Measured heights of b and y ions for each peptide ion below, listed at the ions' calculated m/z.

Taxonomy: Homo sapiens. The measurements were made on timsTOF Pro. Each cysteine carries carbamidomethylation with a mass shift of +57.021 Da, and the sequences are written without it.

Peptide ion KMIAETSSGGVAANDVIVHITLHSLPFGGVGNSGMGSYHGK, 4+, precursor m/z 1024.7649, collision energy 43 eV
341.193 100 y(3)
373.227 25 b(3)
381.197 46 b(7)^2
481.734 13 b(10)^2
504.257 13 y(4)
531.268 26 b(11)^2
547.738 81 y(11)^2
597.272 14 y(12)^2
625.783 73 y(13)^2
648.310 14 y(6)
654.294 28 y(14)^2
674.354 26 b(6)
716.840 25 b(15)^2
761.386 12 b(7)
766.375 60 b(16)^2
776.354 38 y(16)^2
822.917 26 b(17)^2
832.896 61 y(17)^2
836.372 35 y(8)
876.412 26 y(18)^2
940.980 44 b(19)^2
962.461 12 b(10)
997.522 42 b(20)^2
1001.484 31 y(20)^2
1052.007 51 y(21)^2
1061.530 62 b(11)
1094.468 44 y(11)
1177.079 12 y(23)^2
1216.634 31 b(24)^2
1250.558 12 y(13)
1273.176 87 b(25)^2
1423.747 25 b(28)^2
1454.648 44 y(15)

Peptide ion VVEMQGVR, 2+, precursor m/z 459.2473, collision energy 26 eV
274.187 13 y(2)
331.209 25 y(3)
459.227 77 b(4)
459.267 71 y(4)
590.308 12 y(5)
644.307 34 b(6)
719.350 59 y(6)
818.419 100 y(7)

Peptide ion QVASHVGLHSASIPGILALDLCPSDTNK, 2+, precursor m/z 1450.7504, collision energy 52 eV
362.203 29 y(3)
477.230 42 y(4)
523.262 53 b(5)
622.331 43 b(6)
661.315 11 y(6)
792.436 31 b(8)
821.346 49 y(7)
929.495 49 b(9)
934.430 11 y(8)
1016.527 100 b(10)
1287.680 11 b(13)
1441.755 27 b(15)
1613.820 11 y(15)